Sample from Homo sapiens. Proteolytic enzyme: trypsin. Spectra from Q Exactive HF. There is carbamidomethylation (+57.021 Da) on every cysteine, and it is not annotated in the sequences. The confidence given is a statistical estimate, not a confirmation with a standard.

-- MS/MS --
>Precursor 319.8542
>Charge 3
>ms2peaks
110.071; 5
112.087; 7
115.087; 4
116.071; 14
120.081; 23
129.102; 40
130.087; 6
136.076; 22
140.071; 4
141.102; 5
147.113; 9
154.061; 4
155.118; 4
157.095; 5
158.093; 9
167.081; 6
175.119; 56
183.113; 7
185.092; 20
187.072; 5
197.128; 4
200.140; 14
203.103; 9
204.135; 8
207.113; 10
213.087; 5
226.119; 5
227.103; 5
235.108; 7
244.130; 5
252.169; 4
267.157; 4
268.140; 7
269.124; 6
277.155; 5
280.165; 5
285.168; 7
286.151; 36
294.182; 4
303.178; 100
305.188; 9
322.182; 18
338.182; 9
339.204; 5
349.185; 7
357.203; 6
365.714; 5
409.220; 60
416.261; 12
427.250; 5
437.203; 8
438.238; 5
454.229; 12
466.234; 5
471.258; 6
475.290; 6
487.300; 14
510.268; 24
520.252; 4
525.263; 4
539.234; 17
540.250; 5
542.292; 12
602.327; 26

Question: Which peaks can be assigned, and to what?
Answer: y1 at 175.12; y2 at 303.18; y3 at 416.26; y4 at 487.30; y5 at 602.33; y6++ at 365.71; b4 at 471.26; b5 at 542.29; y1-NH3 at 158.09; y2-H2O at 285.17; y2-NH3 at 286.15; y6-NH3++ at 357.20; b3-NH3 at 339.20; b4-NH3 at 454.23; b5-NH3 at 525.26; a2 at 200.14; int. DA at 187.07; int. KD at 244.13; imm(R-NH3) at 112.09

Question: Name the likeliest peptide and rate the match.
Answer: NLKDAIQR
Confidence in the match: high, 99%